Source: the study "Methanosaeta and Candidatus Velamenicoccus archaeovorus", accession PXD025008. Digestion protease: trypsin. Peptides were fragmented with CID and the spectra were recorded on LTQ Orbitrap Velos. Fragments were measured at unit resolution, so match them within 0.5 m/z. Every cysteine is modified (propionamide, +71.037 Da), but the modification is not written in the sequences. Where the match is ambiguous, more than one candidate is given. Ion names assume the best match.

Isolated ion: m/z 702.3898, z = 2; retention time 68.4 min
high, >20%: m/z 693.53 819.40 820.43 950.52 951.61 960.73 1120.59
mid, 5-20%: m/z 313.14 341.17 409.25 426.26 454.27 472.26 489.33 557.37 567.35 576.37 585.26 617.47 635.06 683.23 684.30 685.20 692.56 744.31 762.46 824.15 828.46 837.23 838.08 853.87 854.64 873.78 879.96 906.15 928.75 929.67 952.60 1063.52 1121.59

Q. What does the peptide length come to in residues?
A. Residues: 14.

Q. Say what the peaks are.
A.
  489.33 y5
  576.37 y6 +S
  762.46 y7 +W
  819.40 y8 +G
  950.52 y9 +M
  1063.52 y10 +I
  1120.59 y11 +G
  617.47 y12^2+ +L
  341.17 b4
  454.27 b5 +I
  585.26 b6 +M
  828.46 b8 +GW
  472.26 y5-17
  744.31 y7-18
  567.35 b6-18
  426.26 a5
  557.37 a6
  693.53 parent-18^2+
  820.43 y8 isotope
  951.61 y9 isotope
  1121.59 y11 isotope

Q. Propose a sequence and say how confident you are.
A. {"IGLGIMGWSSALAK": 0.99}